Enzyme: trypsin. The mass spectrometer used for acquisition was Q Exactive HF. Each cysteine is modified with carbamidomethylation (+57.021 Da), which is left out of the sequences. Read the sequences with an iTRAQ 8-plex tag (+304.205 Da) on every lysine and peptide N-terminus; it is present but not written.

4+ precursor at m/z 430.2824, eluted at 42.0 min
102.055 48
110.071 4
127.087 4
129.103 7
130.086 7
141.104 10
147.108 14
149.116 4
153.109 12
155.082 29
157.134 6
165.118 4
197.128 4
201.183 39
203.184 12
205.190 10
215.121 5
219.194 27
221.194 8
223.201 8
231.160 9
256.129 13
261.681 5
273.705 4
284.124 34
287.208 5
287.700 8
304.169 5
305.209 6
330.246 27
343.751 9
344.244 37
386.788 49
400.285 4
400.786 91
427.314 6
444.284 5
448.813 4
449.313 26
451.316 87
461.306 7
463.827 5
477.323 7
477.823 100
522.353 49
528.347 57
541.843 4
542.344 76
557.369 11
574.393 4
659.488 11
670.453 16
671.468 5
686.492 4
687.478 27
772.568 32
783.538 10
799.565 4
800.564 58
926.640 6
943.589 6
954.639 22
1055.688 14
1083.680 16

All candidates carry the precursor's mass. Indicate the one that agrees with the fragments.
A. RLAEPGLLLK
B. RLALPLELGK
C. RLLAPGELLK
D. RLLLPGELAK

(D)

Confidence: 0.99
Annotation: 102.055 Imm-E, 127.087 internal PG-CO, 155.082 internal PG, 231.160 b1^2, 261.681 y2^2, 284.124 internal PGE, 287.700 b2^2, 344.244 b3^2, 400.786 b4^2, 449.313 b5^2, 451.316 y1, 477.823 b6^2, 522.353 y2, 542.344 b7^2, 557.369 b2-NH3, 574.393 b2, 659.488 a3, 670.453 b3-NH3, 687.478 b3, 772.568 a4, 783.538 b4-NH3, 800.564 b4, 926.640 a6, 954.639 b6, 1055.688 a7, 1083.680 b7